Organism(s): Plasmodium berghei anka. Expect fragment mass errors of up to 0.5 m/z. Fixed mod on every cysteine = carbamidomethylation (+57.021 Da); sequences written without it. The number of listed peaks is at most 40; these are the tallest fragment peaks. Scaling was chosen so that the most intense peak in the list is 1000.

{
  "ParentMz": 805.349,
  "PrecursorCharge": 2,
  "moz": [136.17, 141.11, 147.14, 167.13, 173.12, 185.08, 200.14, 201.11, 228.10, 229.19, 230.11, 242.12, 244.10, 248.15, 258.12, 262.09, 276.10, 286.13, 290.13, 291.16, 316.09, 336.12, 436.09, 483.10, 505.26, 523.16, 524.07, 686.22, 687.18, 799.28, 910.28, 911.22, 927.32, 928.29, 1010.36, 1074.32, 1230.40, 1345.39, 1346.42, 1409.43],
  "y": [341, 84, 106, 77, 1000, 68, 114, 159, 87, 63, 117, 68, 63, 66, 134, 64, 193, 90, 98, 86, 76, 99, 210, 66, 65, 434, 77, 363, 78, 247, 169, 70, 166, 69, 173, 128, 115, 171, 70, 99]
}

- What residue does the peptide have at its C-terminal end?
  Lysine (K)

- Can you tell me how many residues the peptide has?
  Length: 13 residues.

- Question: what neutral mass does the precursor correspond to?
  By the relation M = (m/z − 1.00728) × 2, M is 1608.683 Da.

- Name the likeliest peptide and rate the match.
  SIDGYM(ox)QLYSCEK (near certain)

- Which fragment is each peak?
  imm. Y 136.17, y1 147.14, a2 173.12, b2 201.11, y2-H2O 258.12, y2 276.10, b3 316.09, y3 436.09, y4-H2O 505.26, y4 523.16, y4 13C 524.07, y5 686.22, y5 13C 687.18, y6 799.28, y7-NH3 910.28, y7-NH3 13C 911.22, y7 927.32, y7 13C 928.29, y8 1074.32, y11 1409.43

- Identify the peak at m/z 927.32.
  m/z 927.32 is due to y7, that is, the last 7 residues (QLYSCEK), charge 1+.

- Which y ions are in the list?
  y1, y2, y3, y4, y5, y6, y7, y8 and y11.

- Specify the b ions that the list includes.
  b2 and b3.